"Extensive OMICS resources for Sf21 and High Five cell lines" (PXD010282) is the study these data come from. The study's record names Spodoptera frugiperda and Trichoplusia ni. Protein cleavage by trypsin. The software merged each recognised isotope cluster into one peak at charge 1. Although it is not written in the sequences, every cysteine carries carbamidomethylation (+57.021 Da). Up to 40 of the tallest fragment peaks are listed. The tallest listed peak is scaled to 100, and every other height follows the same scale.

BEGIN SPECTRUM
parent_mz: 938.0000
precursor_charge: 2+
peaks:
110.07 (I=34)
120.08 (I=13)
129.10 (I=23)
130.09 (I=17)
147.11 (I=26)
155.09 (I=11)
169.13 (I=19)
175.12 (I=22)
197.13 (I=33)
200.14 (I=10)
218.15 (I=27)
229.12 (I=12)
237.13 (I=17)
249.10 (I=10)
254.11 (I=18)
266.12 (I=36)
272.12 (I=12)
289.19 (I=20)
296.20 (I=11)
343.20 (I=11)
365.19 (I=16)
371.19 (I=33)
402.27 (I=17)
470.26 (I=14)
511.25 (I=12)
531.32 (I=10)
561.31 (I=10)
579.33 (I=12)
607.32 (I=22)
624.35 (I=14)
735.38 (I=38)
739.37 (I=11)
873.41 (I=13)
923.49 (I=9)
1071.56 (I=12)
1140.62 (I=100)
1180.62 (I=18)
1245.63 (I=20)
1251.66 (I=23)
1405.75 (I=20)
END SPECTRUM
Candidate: SSPVVHQPGNLEVELAAK [very strong]
Elemental formula: C82H135N23O27 | Mass error: -2.3 ppm | Bonds covered: 11 of 17 | Neutral mass: 1873.985 Da | Residues whose order the peaks leave open: S1-P3, P8-E12
Fragment assignments: 1140.62 y11, 735.38 b7, 266.12 internal-HQ, 110.07 immonium H, 197.13 internal-PV, 371.19 b4, 218.15 y2, 147.11 y1, 1251.66 y12-NH3, 129.10 y1-H2O, 607.32 b6, 1405.75 y13, 289.19 y3, 1245.63 b12, 169.13 internal-PV-CO, 254.11 b3-H2O, 237.13 internal-VH, 402.27 y4, 130.09 y1-NH3, 365.19 internal-VHQ, 470.26 b5, 579.33 a6, 511.25 internal-PGNLE, 229.12 internal-EV, 272.12 b3, 343.20 a4, 296.20 internal-PVV, 531.32 y5, 561.31 internal-PVVHQ, 200.14 y2-H2O